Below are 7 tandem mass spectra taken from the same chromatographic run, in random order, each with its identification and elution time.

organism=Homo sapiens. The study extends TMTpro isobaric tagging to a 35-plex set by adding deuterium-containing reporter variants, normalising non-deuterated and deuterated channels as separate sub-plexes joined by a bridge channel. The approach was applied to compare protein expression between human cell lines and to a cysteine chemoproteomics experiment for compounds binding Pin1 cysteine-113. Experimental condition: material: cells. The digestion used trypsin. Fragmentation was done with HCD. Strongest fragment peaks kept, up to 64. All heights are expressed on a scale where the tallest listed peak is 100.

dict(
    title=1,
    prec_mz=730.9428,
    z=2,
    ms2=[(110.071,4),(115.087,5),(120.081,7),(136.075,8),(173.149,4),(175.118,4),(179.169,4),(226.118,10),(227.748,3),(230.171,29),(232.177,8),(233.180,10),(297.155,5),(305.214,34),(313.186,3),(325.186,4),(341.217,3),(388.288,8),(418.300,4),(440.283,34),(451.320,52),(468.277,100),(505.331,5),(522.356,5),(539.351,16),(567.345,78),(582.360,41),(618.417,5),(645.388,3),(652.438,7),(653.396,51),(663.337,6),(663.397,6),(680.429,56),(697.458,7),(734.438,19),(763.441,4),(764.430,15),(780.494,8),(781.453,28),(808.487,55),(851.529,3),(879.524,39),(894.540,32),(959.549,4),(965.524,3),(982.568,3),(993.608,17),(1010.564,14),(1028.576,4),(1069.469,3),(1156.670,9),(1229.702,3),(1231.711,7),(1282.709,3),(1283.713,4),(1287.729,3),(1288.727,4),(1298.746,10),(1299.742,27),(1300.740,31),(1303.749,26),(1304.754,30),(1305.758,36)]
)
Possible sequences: {"[TMTpro]-YVLQAMK[TMTpro]": "99%"}
Assigned peaks:
468.277,b(1)
567.345,b(2)
680.429,b(3)
808.487,b(4)
451.320,y(1)
653.396,y(3)
582.360,y(2)
879.524,b(5)
440.283,a(1)
305.214,whole tag
894.540,y(5)
781.453,y(4)
993.608,y(6)
539.351,a(2)
764.430,y(4)-NH3
1010.564,b(6)
136.075,Y immonium
780.494,a(4)
652.438,a(3)
763.441,y(4)-H2O
313.186,int LQA
851.529,a(5)
982.568,a(6)
341.217,int VLQ
Eluted at 55.9 min

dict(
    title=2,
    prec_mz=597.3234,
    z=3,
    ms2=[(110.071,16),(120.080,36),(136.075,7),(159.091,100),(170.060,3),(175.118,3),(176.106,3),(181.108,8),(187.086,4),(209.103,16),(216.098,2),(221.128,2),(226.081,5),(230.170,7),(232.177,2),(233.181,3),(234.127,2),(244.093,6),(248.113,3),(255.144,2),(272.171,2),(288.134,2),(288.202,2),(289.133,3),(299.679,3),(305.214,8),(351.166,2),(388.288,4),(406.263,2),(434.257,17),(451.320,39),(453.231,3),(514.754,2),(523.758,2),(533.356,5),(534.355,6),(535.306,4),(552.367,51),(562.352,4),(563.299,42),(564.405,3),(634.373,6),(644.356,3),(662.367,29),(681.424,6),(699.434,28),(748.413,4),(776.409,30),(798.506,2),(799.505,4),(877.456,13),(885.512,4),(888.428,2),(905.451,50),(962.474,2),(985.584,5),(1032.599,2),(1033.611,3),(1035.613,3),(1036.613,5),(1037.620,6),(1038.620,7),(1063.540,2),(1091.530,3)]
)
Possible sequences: {"[TMTpro]-EEVNEWFTK[TMTpro]": "99%"}
Assigned peaks:
159.091,W immonium
552.367,y(2)
905.451,b(5)
563.299,b(2)
451.320,y(1)
120.080,F immonium
776.409,b(4)
662.367,b(3)
699.434,y(3)
434.257,b(1)
877.456,a(5)
305.214,whole tag
681.424,y(3)-H2O
634.373,a(3)
244.093,int NE
534.355,y(2)-H2O
226.081,int NE-H2O
748.413,a(4)
535.306,a(2)
885.512,y(4)
644.356,b(3)-H2O
1091.530,b(6)
406.263,a(1)
888.428,b(5)-NH3
216.098,int NE-CO
1063.540,a(6)
Eluted at 62.7 min

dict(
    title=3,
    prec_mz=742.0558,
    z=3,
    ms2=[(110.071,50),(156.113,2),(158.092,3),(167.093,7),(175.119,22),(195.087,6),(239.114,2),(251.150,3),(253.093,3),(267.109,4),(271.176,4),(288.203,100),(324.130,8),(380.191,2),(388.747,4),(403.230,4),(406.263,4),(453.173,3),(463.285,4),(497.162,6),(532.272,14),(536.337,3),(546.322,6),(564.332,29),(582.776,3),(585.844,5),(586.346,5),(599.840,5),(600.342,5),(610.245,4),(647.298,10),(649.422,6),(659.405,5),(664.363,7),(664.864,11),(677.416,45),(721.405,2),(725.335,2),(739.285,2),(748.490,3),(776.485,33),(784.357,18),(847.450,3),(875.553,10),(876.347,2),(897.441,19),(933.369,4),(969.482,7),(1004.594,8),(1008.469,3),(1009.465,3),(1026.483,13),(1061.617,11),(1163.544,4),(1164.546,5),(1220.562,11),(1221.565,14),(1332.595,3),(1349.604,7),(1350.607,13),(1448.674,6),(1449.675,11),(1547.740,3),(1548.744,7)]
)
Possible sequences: {"[TMTpro]-TGTIVVEGHELHDEDIR": "99%"}
Assigned peaks:
288.203,y(2)
110.071,H immonium
677.416,b(4)
776.485,b(5)
564.332,b(3)
175.119,y(1)
897.441,y(7)
784.357,y(6)
1221.565,y(10) M+1
532.272,y(4)
1026.483,y(8)
664.864,b(10)++ M+1
1061.617,b(8)
1220.562,y(10)
875.553,b(6)
647.298,y(5)
1004.594,b(7)
324.130,int EGH
167.093,int GH-CO
1349.604,y(11)
664.363,b(10)++
649.422,a(4)
497.162,int HDED
1448.674,y(12)
546.322,b(3)-H2O
195.087,int GH
1164.546,y(9) M+1
600.342,b(9)++ M+1
659.405,b(4)-H2O
599.840,b(9)++
406.263,b(1)
271.176,y(2)-NH3
403.230,y(3)
463.285,b(2)
1163.544,y(9)
267.109,int HE
253.093,int HD
1547.740,y(13)
1009.465,y(8)-NH3
1008.469,y(8)-H2O
536.337,a(3)
158.092,y(1)-NH3
453.173,int EGHE
251.150,int LH
748.490,a(5)
380.191,int HEL
239.114,int HE-CO
Eluted at 34.3 min

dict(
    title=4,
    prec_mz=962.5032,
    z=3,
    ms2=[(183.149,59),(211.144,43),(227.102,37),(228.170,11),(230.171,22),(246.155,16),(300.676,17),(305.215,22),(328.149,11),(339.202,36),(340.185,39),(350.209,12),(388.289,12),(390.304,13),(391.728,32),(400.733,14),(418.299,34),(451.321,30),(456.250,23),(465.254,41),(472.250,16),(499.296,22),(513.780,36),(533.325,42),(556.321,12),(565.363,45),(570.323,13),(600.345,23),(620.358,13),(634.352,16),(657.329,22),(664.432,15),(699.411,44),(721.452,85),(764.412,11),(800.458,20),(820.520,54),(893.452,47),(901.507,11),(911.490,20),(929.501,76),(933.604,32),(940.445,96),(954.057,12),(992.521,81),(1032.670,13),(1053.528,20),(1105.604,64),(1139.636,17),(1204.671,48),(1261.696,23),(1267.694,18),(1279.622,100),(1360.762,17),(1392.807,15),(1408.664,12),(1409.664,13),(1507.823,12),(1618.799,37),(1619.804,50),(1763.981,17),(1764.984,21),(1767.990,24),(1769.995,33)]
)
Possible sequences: {"[TMTpro]-GHTVTEPIQPLEPELPGEGQPEAR": "99%"}
Assigned peaks:
1279.622,y(12)
940.445,y(9)
929.501,b(6)
1619.804,y(15) M+1
699.411,b(4)
465.254,b(6)++
340.185,int EPI
1618.799,y(15)
513.780,b(7)++
339.202,int PIQ
391.728,b(5)-H2O++
600.345,b(3)
456.250,b(6)-H2O++
305.215,whole tag
499.296,b(2)
657.329,y(6)
1053.528,y(10)
911.490,b(6)-H2O
800.458,b(5)
1267.694,b(9)
1139.636,b(8)
300.676,b(3)++
634.352,b(9)++
472.250,y(4)
246.155,y(2)
400.733,b(5)++
1409.664,y(13) M+1
570.323,b(8)++
350.209,b(4)++
1408.664,y(13)
901.507,a(6)
328.149,int TEP
Eluted at 55.7 min

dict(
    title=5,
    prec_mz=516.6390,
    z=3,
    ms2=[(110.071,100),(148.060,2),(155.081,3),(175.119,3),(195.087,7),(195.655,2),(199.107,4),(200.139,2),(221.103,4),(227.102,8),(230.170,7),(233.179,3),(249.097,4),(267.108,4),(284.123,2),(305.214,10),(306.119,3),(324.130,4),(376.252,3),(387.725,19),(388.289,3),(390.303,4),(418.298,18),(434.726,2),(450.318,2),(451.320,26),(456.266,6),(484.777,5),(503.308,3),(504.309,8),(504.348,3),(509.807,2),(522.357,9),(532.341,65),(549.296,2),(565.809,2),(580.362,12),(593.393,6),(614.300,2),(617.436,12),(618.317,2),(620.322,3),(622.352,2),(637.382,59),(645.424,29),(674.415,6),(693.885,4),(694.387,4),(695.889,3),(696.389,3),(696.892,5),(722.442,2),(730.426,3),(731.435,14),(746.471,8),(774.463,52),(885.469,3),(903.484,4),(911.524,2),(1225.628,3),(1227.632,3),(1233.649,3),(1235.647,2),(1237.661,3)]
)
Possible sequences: {"[TMTpro]-LNIEHGEK[TMTpro]": "99%"}
Assigned peaks:
110.071,H immonium
532.341,b(2)
637.382,y(3)
774.463,b(4)
645.424,b(3)
451.320,y(1)
387.725,y(4)++
418.298,b(1)
580.362,y(2)
617.436,a(3)
305.214,whole tag
746.471,a(4)
195.087,int HG
456.266,b(5)++
484.777,b(6)++
903.484,y(5)
267.108,int EH
249.097,int EH-H2O
324.130,int EHG
390.303,a(1)
504.348,a(2)
306.119,int EHG-H2O
885.469,y(5)-H2O
911.524,b(5)
549.296,b(7)++
565.809,y(7)++
Eluted at 27.1 min

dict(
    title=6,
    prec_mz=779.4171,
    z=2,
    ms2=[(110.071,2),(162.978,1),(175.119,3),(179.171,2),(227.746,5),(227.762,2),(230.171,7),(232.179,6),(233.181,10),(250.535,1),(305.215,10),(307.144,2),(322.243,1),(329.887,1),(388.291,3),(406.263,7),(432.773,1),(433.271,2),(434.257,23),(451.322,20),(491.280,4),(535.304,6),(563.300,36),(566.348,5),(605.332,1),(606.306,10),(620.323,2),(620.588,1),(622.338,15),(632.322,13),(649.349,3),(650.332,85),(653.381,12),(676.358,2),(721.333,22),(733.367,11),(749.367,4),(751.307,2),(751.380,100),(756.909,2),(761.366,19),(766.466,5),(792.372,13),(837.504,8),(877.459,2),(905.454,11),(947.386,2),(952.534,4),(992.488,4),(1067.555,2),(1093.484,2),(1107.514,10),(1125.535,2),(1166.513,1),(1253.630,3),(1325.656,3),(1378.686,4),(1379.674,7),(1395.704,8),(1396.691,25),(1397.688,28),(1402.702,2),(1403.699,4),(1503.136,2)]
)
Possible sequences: {"[TMTpro]-GEDDALSDK[TMTpro]": "98%"}
Assigned peaks:
721.333,b(4)
451.322,y(1)
792.372,b(5)
653.381,y(3)
905.454,b(6)
1107.514,b(8)
305.215,whole tag
606.306,b(3)
837.504,y(5)
766.466,y(4)
566.348,y(2)
491.280,b(2)
952.534,y(6)
992.488,b(7)
1067.555,y(7)
877.459,a(6)
Eluted at 23.6 min

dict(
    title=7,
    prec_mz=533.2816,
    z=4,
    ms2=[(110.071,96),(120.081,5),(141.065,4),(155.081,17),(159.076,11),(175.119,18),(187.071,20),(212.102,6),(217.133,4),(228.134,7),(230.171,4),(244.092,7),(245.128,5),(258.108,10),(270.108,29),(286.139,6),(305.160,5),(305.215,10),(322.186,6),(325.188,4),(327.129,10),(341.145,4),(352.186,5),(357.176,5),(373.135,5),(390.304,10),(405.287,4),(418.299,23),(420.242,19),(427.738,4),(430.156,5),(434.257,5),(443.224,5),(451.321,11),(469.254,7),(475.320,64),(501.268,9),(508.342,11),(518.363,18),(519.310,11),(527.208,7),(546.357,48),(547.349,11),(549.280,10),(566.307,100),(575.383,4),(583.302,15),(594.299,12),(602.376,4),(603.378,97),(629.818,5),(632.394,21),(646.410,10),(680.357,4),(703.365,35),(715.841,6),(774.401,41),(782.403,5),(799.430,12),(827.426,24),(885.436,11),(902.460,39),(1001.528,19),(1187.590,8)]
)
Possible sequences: {"[TMTpro]-LGAGPGDAGEVQAHPFFR": "99%"}
Assigned peaks:
566.307,y(4)
603.378,b(4)
110.071,H immonium
475.320,b(2)
546.357,b(3)
774.401,y(6)
902.460,y(7)
703.365,y(5)
270.108,int PGD
418.299,b(1)
187.071,int DA
1001.528,y(8)
518.363,a(3)
175.119,y(1)
155.081,int GP
594.299,y(10)++
159.076,int DA-CO
885.436,y(7)-NH3
305.215,whole tag
549.280,y(4)-NH3
327.129,int GPGD
258.108,int AGE
390.304,a(1)
501.268,y(8)++
1187.590,y(10)
469.254,y(3)
244.092,int GDA
228.134,int VQ
527.208,int PGDAGE
715.841,y(13)++
212.102,int GPG
322.186,y(2)
286.139,int GEV
629.818,y(11)++
245.128,int PF
352.186,y(5)++
373.135,int DAGE
305.160,y(2)-NH3
443.224,y(7)-NH3++
357.176,int EVQ
120.081,F immonium
575.383,a(4)
341.145,int PGDA
217.133,int PF-CO
Eluted at 52.5 min